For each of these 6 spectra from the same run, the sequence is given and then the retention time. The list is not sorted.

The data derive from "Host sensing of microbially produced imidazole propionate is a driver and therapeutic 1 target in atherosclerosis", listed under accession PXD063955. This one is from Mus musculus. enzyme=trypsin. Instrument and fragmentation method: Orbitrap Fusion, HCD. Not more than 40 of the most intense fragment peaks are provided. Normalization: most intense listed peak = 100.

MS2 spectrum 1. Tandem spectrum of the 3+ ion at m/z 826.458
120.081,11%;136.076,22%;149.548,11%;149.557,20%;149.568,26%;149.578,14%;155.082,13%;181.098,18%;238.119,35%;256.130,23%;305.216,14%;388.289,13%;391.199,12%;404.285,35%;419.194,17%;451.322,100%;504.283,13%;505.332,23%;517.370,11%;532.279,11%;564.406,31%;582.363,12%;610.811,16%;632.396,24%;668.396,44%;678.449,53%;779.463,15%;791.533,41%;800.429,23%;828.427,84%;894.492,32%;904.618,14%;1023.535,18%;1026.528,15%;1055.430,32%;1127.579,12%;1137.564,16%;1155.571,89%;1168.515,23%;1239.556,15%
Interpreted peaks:
ion	m/z
y1 +K(tmtpro)	451.322
y2 +I	564.406
y3 +N	678.449
y4 +I	791.533
y5 +I	904.618
b1 +(tmtpro)-V	404.285
b2 +T	505.332
b3 +Y	668.396
b4 +C(cam)	828.427
b6 +PT	1026.528
b7 +E	1155.571
b7-H2O	1137.564
a4	800.429
a7	1127.579
internal-PG	155.082
internal-PGT-H2O	238.119
internal-PGT	256.130
internal-PGTY	419.194
internal-YIIN	504.283
internal-PGTYI	532.279
imm. Y	136.076
whole tag	305.216
Shortlist:
  (tmtpro)-VTYC(cam)PTEPGTYIINIK(tmtpro)	99%
Elution time: 232.4 minutes

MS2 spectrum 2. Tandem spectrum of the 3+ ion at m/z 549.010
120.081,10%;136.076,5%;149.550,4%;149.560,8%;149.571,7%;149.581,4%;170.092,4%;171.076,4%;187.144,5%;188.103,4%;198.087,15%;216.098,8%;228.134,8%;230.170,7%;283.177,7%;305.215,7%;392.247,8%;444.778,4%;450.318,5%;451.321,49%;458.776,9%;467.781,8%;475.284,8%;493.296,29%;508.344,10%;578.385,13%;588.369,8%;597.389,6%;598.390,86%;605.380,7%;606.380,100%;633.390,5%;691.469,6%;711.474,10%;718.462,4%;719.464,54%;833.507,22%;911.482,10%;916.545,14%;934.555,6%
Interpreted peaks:
ion	m/z
y1 +K(tmtpro)	451.321
y2 +F	598.390
y3 +L	711.474
b1 +(tmtpro)-S	392.247
b2 +T	493.296
b3 +L	606.380
b4 +I	719.464
b5 +N	833.507
b6 +T	934.555
b2-H2O	475.284
b3-H2O	588.369
b6-H2O	916.545
a3	578.385
a4	691.469
internal-NT-CO	188.103
internal-NT-H2O	198.087
internal-NT	216.098
internal-IN	228.134
imm. F	120.081
whole tag	305.215
Shortlist:
  (tmtpro)-STLINTLFK(tmtpro)	99%
Elution time: 230.8 minutes

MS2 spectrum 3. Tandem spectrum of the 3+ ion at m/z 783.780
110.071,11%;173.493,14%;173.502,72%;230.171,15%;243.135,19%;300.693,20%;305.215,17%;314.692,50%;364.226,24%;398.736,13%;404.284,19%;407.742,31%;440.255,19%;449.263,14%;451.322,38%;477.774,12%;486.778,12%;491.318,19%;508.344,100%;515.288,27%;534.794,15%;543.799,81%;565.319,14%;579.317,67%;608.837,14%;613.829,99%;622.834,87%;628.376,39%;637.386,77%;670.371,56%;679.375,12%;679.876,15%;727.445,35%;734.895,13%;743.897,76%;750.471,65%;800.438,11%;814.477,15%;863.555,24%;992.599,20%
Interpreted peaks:
ion	m/z
y1 +K(tmtpro)	451.322
y2 +G	508.344
y3 +E	637.386
y4 +L	750.471
y5 +L	863.555
y6 +E	992.599
b1 +(tmtpro)-V	404.284
b2 +S	491.318
b3 +H	628.376
b3++	314.692
b4 +V	727.445
b4++	364.226
b5 +S	814.477
b5++	407.742
b7++ +TG	486.778
b8++ +G	515.288
b9++ +G	543.799
b10++ +A	579.317
b11++ +S	622.834
b12++ +L	679.375
b13++ +E	743.897
b14++ +L	800.438
b5-H2O++	398.736
b6-H2O++	449.263
b7-H2O++	477.774
b9-H2O++	534.794
b11-H2O++	613.829
b12-H2O++	670.371
b13-H2O++	734.895
internal-LE	243.135
imm. H	110.071
whole tag	305.215
b12++ iso1	679.876
Shortlist:
  (tmtpro)-VSHVSTGGGASLELLEGK(tmtpro)	99%
Elution time: 136.6 minutes

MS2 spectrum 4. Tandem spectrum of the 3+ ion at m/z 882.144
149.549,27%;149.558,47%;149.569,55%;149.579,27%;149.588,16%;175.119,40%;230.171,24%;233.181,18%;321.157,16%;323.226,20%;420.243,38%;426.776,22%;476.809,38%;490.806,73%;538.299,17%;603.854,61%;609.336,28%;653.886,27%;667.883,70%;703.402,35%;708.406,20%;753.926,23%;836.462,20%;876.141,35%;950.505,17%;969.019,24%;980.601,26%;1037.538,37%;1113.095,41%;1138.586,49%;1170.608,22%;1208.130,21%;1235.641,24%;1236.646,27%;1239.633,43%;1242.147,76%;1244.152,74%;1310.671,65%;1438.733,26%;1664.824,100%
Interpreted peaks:
ion	m/z
y1 +R	175.119
y4 +SLY	538.299
y5 +A	609.336
y6 +V	708.406
y7 +Q	836.462
y8 +N	950.505
y9 +S	1037.538
y10 +T	1138.586
y11 +T	1239.633
y12 +A	1310.671
y13 +Q	1438.733
y15 +PE	1664.824
y17++ +K(tmtpro)Q	1113.095
b1 +(tmtpro)-D	420.243
b2++ +K(tmtpro)	426.776
b3 +Q	980.601
b3++	490.806
b5++ +PE	603.854
b6++ +Q	667.883
b7++ +A	703.402
b8++ +T	753.926
b12++	969.019
y2-NH3	321.157
precursor-H2O+++	876.141
Shortlist:
  (tmtpro)-DK(tmtpro)QPEQATTSNQVASLYR	99%
Elution time: 74.5 minutes

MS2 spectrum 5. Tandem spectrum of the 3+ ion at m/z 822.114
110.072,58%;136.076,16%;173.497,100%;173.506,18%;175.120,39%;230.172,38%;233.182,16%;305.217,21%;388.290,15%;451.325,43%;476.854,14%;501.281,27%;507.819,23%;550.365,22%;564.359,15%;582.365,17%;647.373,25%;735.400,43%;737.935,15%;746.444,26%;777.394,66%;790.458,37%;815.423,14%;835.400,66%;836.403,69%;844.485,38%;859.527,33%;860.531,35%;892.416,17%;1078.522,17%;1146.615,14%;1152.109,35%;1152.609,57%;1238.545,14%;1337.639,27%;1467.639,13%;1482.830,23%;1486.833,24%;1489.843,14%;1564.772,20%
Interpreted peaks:
ion	m/z
y1 +R	175.120
y4 +QPT	501.281
y6 +FE	777.394
y7 +D	892.416
y9 +SV	1078.522
y12 +STA	1337.639
y15 +GGI	1564.772
b4++	507.819
b5++ +I	564.359
b11++	844.485
imm. Y	136.076
whole tag	305.217
Shortlist:
  (tmtpro)-K(tmtpro)YGGISTASVDFEQPTR	99%
Probably mixed in: (tmtpro)-VDQVLHTQTDADPAEEYAR (3+, m/z 821.41): b3 647.373, b4 746.444, y7 835.400, b5 859.527
Elution time: 115.7 minutes

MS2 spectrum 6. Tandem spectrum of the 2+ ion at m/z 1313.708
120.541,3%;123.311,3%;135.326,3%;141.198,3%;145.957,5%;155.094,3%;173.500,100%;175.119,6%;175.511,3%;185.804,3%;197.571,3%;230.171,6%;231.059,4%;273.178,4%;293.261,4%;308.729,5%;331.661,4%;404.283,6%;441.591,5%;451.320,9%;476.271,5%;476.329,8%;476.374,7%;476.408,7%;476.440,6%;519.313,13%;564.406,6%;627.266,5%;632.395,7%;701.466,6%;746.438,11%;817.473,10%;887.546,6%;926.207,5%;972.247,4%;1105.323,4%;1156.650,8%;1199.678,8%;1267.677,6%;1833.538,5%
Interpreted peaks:
ion	m/z
y1 +K(tmtpro)	451.320
y2 +L	564.406
y3 +H	701.466
y4 +W	887.546
y7 +GPD	1156.650
b1 +(tmtpro)-V	404.283
b2 +D	519.313
b3 +I	632.395
b4 +N	746.438
b5 +A	817.473
y8-NH3	1267.677
Shortlist:
  (tmtpro)-VDINAPDVDVQGPDWHLK(tmtpro)	99%
Elution time: 211.9 minutes